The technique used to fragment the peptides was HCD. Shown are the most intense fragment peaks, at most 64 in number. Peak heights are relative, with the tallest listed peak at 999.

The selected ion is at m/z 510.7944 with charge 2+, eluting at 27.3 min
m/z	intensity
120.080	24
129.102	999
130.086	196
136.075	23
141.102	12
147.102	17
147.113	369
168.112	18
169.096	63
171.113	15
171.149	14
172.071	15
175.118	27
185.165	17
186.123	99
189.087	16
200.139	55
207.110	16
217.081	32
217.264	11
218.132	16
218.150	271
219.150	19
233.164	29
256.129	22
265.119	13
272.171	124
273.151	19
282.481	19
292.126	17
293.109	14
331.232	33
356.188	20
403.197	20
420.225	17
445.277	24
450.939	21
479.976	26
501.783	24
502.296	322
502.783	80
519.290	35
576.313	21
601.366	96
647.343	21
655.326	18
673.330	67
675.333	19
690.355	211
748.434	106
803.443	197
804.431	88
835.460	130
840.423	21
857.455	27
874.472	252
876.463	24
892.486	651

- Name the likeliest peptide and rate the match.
  KGSFVGNIAK
Reliability: 99%

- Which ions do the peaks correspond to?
  y1-H2O = 129.102, y9 = 892.486, y1 = 147.113, y5 = 502.296, y2 = 218.150, b9 = 874.472, b7 = 690.355, b8 = 803.443, y1-NH3 = 130.086, y8 = 835.460, y7 = 748.434, b2 = 186.123, y6 = 601.366, b7-NH3 = 673.330, b2-NH3 = 169.096, y2-H2O = 200.139, b5 = 519.290, y3 = 331.232, b9-NH3 = 857.455, y4 = 445.277, precursor-H2O++ = 501.783, imm F = 120.080, b3-NH3 = 256.129, b6 = 576.313, b4-NH3 = 403.197, b3 = 273.151, b2-H2O = 168.112, b4 = 420.225, int(GSF) = 292.126, int(GN) = 172.071

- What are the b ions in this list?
  b2, b3, b4, b5, b6, b7, b8 and b9.

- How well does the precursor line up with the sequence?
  -2.1 ppm, based on a calculated m/z of 510.7955.

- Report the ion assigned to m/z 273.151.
  m/z 273.151 is due to b3, that is, the first 3 residues (KGS), charge 1+.